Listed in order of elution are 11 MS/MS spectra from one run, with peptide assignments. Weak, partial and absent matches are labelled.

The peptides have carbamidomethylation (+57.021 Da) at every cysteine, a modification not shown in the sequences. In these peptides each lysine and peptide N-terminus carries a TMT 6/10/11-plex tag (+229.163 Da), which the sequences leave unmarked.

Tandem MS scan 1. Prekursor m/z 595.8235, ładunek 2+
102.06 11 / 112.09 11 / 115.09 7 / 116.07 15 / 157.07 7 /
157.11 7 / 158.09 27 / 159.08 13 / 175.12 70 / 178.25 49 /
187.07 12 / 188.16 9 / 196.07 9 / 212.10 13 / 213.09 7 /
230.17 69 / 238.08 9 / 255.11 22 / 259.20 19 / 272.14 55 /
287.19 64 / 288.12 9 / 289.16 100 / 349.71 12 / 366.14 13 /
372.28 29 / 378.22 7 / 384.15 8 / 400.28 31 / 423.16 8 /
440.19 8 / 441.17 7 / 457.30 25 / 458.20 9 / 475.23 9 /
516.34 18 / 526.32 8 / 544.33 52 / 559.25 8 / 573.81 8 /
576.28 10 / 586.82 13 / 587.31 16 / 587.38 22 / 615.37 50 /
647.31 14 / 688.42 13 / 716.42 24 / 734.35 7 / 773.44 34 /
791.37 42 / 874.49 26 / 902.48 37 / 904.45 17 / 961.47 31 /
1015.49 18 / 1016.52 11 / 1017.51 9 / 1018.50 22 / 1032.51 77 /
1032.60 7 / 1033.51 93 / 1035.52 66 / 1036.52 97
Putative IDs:
- GIGSATGENR (99%)
Mods: only the fixed ones; Bonds covered: 9 of 9
Marked peaks: y1 +R 175.12, y2 +N 289.16, y4 +GE 475.23, y5 +T 576.28, y6 +A 647.31, y7 +S 734.35, y8 +G 791.37, y9 +I 904.45, b1 +G 287.19, b2 +I 400.28, b3 +G 457.30, b4 +S 544.33, b5 +A 615.37, b6 +T 716.42, b7 +G 773.44, b8 +E 902.48, b9 +N 1016.52, y1-H2O 157.11, y1-NH3 158.09, y2-NH3 272.14, y4-NH3 458.20, y5-NH3 559.25, b4-H2O 526.32, a1 259.20, a2 372.28, a4 516.34, a5 587.38, a6 688.42, a8 874.49, precursor-H2O^2 586.82, precursor-NH3^2 587.31, internal-SA 159.08, internal-GE 187.07, internal-TGE 288.12, imm E 102.06, imm R-NH3 112.09, whole tag 230.17

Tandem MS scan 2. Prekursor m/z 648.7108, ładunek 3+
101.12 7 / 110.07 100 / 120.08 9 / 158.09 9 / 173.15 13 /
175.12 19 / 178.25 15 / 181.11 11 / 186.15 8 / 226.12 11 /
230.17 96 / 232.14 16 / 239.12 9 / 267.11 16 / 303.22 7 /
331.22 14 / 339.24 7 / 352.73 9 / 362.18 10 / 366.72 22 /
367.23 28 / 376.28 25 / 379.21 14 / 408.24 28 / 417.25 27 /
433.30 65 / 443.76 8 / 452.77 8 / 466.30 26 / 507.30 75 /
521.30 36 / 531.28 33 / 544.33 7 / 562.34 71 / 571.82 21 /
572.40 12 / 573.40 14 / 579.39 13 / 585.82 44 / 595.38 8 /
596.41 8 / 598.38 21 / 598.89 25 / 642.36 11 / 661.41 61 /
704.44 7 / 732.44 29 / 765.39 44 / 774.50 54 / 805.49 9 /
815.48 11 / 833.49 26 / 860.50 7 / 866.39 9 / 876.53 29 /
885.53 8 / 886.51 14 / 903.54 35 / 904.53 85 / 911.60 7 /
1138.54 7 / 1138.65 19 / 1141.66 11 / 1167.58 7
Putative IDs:
- HVLH(+15.99)TAHELVEGK (75%)
- none of these (25%)
Marked peaks: y1 +K 376.28, y2 +G 433.30, y3 +E 562.34, y4 +V 661.41, y5 +L 774.50, y6 +E 903.54, b1 +H 367.23, b2 +V 466.30, b3 +L 579.39, b4 +H(+15.99) 732.44, b4^2 366.72, b5 +T 833.49, b5^2 417.25, b6 +A 904.53, b6^2 452.77, b7^2 +H 521.30, b8^2 +E 585.82, b9^2 +L 642.36, y3-H2O 544.33, y6-H2O 885.53, b5-H2O 815.48, b5-H2O^2 408.24, b6-H2O 886.51, b6-H2O^2 443.76, a1 339.24, a4 704.44, a5 805.49, a6 876.53, internal-HE-CO 239.12, internal-HE 267.11, imm H 110.07, whole tag 230.17

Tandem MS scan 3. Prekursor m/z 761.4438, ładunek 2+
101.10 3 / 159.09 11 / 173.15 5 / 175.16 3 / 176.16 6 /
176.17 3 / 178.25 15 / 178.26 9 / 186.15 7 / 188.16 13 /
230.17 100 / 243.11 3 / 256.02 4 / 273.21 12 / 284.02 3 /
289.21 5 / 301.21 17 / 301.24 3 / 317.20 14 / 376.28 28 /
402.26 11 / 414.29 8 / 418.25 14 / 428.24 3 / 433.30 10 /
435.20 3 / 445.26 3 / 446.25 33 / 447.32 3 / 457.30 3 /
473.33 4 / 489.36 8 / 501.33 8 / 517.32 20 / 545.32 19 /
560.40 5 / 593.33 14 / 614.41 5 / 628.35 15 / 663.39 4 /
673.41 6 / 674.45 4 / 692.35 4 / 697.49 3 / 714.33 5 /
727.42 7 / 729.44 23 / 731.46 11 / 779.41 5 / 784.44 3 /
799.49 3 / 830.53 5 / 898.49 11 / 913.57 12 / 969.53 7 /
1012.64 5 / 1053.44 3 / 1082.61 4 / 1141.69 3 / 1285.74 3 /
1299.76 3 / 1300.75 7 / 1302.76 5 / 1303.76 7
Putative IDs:
- SQ(+0.98)VM(+15.99)VGNAIK (99%)
Mods: deamidation on Q2 and oxidation on M4; Bonds covered: 9 of 9
Marked peaks: y1 +K 376.28, y2 +I 489.36, y3 +A 560.40, y4 +N 674.45, y5 +G 731.46, y6 +V 830.53, b1 +S 317.20, b2 +Q(+0.98) 446.25, b3 +V 545.32, b4 +M(+15.99) 692.35, y7-CH4SO 913.57, y8-CH4SO 1012.64, b2-H2O 428.24, b4-CH4SO 628.35, b5-CH4SO 727.42, b6-CH4SO 784.44, b7-CH4SO 898.49, b8-CH4SO 969.53, b9-CH4SO 1082.61, a1 289.21, a2 418.25, a3 517.32, precursor-CH4SO^2 729.44, internal-GNA 243.11, whole tag 230.17

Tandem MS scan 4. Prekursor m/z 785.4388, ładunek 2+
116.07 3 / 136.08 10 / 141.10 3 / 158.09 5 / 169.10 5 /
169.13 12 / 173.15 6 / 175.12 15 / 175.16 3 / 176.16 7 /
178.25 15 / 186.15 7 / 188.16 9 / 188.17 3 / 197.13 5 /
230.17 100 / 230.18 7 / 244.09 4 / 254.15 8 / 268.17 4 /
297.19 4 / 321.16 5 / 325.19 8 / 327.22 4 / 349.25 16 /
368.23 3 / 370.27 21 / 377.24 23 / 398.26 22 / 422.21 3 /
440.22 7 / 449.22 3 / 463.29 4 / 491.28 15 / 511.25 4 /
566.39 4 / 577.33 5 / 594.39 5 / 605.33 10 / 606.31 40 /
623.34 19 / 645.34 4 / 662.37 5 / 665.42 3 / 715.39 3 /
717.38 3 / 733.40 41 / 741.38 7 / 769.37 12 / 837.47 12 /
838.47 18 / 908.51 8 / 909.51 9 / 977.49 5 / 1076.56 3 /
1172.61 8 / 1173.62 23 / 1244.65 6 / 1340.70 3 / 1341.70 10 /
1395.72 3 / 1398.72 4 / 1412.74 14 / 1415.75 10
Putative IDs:
- PAPVAGDAPVGAYR (99%)
Mods: only the fixed ones; Bonds covered: 7 of 13
Marked peaks: y1 +R 175.12, y6 662.37, y7 +A 733.40, y12 1172.61, b1 +P 327.22, b2 +A 398.26, b4 +PV 594.39, b5 +A 665.42, b7 +GD 837.47, b8 +A 908.51, y1-NH3 158.09, y2-NH3 321.16, y4-NH3 449.22, y6-NH3 645.34, a2 370.27, a4 566.39, internal-AGD 244.09, internal-PVG 254.15, internal-APV 268.17, internal-PVAG 325.19, internal-PVAGD 440.22, internal-PVAGDA 511.25, imm Y 136.08, whole tag 230.17, b8+i 909.51

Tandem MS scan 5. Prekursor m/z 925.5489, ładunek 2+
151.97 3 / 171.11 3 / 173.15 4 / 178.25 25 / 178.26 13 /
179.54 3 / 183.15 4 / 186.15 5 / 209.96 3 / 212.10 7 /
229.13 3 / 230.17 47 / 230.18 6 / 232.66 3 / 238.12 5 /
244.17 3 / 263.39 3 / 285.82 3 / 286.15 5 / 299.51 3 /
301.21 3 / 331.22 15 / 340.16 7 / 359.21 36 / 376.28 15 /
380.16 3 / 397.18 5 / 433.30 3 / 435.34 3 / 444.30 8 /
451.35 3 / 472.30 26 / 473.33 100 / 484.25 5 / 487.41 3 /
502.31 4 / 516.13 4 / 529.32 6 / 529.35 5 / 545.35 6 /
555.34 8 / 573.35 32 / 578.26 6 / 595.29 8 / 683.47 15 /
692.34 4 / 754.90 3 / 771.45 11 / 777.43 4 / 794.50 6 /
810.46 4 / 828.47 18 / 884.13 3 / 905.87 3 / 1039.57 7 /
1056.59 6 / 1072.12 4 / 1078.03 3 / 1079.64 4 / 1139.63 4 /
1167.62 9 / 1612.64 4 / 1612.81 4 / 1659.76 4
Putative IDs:
- EITPTGPNQPIPK (99%)
Mods: only the fixed ones; Bonds covered: 9 of 12
Marked peaks: y1 +K 376.28, y2 +P 473.33, y4 +PI 683.47, y8 1079.64, b1 +E 359.21, b2 +I 472.30, b3 +T 573.35, b5 +PT 771.45, b6 +G 828.47, b8 +PN 1039.57, b9 +Q 1167.62, y5-NH3 794.50, b3-H2O 555.34, b6-H2O 810.46, a1 331.22, a2 444.30, a3 545.35, a9 1139.63, internal-PN 212.10, internal-PNQ 340.16, internal-GPNQ 397.18, internal-PTGPNQ 595.29, whole tag 230.17

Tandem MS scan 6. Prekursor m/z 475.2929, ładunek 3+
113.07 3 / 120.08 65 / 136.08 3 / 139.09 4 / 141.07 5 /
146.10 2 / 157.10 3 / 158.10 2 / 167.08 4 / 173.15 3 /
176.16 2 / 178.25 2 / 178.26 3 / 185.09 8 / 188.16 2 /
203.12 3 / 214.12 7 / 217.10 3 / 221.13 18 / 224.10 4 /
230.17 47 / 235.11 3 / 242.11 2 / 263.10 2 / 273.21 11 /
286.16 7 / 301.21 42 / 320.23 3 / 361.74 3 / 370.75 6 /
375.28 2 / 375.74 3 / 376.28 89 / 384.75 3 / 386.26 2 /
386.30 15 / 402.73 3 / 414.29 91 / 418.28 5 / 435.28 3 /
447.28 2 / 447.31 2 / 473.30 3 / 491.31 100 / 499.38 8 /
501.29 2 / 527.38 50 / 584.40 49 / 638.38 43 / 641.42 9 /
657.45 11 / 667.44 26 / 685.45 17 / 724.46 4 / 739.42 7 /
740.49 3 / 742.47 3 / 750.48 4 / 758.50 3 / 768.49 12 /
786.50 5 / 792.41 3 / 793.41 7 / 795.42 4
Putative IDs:
- ALLGTTFN(+0.98)K (99%)
Mods: deamidation on N8; Bonds covered: 8 of 8
Marked peaks: y1 +K 376.28, y2 +N(+0.98) 491.31, y3 +F 638.38, y4 +T 739.42, b1 +A 301.21, b2 +L 414.29, b3 +L 527.38, b4 +G 584.40, b5 +T 685.45, b6 +T 786.50, y2-H2O 473.30, b5-H2O 667.44, b6-H2O 768.49, a1 273.21, a2 386.30, a3 499.38, a5 657.45, a6 758.50, internal-FN(+0.98)-CO 235.11, internal-FN(+0.98) 263.10, imm F 120.08, whole tag 230.17

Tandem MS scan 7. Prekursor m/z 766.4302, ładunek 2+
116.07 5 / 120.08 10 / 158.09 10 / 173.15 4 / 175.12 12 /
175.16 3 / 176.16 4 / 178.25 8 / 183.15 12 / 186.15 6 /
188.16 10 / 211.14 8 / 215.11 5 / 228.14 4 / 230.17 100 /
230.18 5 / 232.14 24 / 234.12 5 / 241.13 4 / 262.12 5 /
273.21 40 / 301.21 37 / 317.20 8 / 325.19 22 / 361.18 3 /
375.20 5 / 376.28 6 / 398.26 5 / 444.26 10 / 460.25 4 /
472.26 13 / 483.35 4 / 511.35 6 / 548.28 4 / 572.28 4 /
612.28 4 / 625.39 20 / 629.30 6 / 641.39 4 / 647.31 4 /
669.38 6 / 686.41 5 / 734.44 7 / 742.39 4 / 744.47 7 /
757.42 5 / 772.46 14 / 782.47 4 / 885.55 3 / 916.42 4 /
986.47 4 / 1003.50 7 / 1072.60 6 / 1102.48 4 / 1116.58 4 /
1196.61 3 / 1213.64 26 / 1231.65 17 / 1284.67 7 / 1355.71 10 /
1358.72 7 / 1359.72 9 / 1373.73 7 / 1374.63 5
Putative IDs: unidentified

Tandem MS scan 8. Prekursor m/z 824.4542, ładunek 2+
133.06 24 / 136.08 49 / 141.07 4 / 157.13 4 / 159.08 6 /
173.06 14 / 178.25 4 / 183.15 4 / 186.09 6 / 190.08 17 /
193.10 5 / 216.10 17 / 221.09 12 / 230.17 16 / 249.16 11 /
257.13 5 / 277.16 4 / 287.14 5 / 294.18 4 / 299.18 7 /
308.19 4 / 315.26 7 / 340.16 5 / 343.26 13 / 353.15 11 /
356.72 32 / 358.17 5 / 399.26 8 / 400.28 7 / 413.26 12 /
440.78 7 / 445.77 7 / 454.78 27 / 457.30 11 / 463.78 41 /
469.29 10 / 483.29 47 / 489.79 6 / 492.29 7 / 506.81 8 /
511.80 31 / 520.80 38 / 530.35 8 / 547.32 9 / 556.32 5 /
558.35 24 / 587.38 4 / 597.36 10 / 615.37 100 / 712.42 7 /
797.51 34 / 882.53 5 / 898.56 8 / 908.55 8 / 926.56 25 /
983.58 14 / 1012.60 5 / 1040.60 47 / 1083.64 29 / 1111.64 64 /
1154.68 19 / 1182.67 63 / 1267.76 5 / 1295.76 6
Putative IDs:
- IGGTGPLTGGAAIYGN (99%)
Mods: only the fixed ones; Bonds covered: 14 of 15
Marked peaks: y1 +N 133.06, y2 +G 190.08, y3 +Y 353.15, b1 +I 343.26, b2 +G 400.28, b3 +G 457.30, b4 +T 558.35, b5 +G 615.37, b6 +P 712.42, b8 +LT 926.56, b9 +G 983.58, b10 +G 1040.60, b11 +A 1111.64, b12 +A 1182.67, b13 +I 1295.76, y2-NH3 173.06, b5-H2O 597.36, b8-H2O 908.55, a1 315.26, a4 530.35, a5 587.38, a8 898.56, a10 1012.60, a11 1083.64, a12 1154.68, a13 1267.76, internal-GT-H2O 141.07, internal-GT 159.08, internal-GGA 186.09, internal-YG-CO 193.10, internal-GGT 216.10, internal-YG 221.09, internal-IY-CO 249.16, internal-GGAA 257.13, internal-IY 277.16, internal-TGGA 287.14, imm Y 136.08, whole tag 230.17

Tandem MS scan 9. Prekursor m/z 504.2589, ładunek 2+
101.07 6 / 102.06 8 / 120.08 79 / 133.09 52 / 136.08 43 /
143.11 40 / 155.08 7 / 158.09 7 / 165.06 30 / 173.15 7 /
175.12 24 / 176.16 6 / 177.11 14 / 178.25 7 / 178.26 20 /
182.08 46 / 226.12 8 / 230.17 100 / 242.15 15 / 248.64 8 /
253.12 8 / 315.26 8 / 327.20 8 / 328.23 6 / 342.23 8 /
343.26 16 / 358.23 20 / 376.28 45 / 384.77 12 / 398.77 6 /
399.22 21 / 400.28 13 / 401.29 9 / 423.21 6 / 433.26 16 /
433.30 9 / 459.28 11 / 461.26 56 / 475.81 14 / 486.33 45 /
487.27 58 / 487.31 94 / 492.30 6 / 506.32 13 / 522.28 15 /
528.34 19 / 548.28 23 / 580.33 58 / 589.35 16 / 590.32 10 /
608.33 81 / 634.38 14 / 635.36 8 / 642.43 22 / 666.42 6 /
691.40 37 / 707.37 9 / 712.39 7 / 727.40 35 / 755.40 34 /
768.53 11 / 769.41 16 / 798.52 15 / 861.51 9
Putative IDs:
- SGSFFAY (90%)
Mods: only the fixed ones; Bonds covered: 4 of 6
Marked peaks: y1 +Y 182.08, y2 +A 253.12, b3 +SGS 461.26, b4 +F 608.33, b5 +F 755.40, b4-H2O 590.32, a3 433.26, a4 580.33, a5 727.40, imm F 120.08, imm Y 136.08, whole tag 230.17

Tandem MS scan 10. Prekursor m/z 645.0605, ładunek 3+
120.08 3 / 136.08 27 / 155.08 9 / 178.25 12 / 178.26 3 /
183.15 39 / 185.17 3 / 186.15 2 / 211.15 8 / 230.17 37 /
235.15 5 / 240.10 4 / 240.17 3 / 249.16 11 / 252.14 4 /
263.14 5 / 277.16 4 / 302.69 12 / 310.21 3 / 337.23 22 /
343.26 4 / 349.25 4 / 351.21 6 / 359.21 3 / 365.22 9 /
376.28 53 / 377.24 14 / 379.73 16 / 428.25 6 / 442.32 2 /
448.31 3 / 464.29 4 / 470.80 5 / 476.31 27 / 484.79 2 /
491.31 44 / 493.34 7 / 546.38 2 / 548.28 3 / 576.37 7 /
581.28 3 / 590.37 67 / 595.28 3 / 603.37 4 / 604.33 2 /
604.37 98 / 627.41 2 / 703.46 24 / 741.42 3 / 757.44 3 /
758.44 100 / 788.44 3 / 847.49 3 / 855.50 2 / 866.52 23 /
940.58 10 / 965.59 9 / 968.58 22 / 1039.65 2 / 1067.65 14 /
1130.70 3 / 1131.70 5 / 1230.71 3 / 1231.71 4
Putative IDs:
- FVQPGPIVYIVDK (99%)
Mods: only the fixed ones; Bonds covered: 11 of 12
Marked peaks: y1 +K 376.28, y2 +D 491.31, y3 +V 590.37, y4 +I 703.46, y5 +Y 866.52, y6 +V 965.59, b1 +F 377.24, b2 +V 476.31, b3 +Q 604.37, b5 +PG 758.44, b6 +P 855.50, b7 +I 968.58, b8 +V 1067.65, b9 +Y 1230.71, b5-NH3 741.42, a1 349.25, a2 448.31, a3 576.37, a7 940.58, a8 1039.65, internal-PG 155.08, internal-PI-CO 183.15, internal-PI 211.15, internal-VY-CO 235.15, internal-YI-CO 249.16, internal-PGP 252.14, internal-VY 263.14, internal-YI 277.16, internal-PIV 310.21, internal-PGPI 365.22, internal-PGPIV 464.29, imm F 120.08, imm Y 136.08, whole tag 230.17, b9+i 1231.71

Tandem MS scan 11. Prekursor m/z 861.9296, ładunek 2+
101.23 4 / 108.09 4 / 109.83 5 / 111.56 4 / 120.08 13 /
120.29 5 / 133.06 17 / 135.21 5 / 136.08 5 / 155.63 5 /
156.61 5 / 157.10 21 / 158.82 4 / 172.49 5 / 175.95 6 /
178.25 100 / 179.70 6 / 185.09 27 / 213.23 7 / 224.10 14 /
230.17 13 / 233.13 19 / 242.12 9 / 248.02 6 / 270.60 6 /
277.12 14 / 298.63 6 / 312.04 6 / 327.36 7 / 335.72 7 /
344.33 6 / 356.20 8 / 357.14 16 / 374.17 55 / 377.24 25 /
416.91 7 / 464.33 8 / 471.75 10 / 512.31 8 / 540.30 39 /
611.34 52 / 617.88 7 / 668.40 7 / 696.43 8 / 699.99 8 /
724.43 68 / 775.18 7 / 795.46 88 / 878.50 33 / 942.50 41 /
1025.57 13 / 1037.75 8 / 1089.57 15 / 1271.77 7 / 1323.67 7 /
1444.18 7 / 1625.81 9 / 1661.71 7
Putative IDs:
- FYALAM(+15.99)FPYPSGN (99%)
Mods: oxidation on M6; Bonds covered: 10 of 12
Marked peaks: y1 +N 133.06, y3 +SG 277.12, y4 +P 374.17, b1 +F 377.24, b2 +Y 540.30, b3 +A 611.34, b4 +L 724.43, b5 +A 795.46, b6 +M(+15.99) 942.50, b7 +F 1089.57, y4-NH3 357.14, b6-CH4SO 878.50, b7-CH4SO 1025.57, a2 512.31, a4 696.43, internal-PS-CO 157.10, internal-PS 185.09, internal-PSG-H2O 224.10, internal-PSG 242.12, imm F 120.08, imm Y 136.08, whole tag 230.17

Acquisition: The sample was sourced from Desulfitobacterium hafniense DCB-2. Sample details: strain: DCB-2; material: cells; extract: OFF-Gel peptide fraction; fraction: 07. The digest was prepared with trypsin. Instrument: Orbitrap Fusion Lumos; fragmentation: HCD.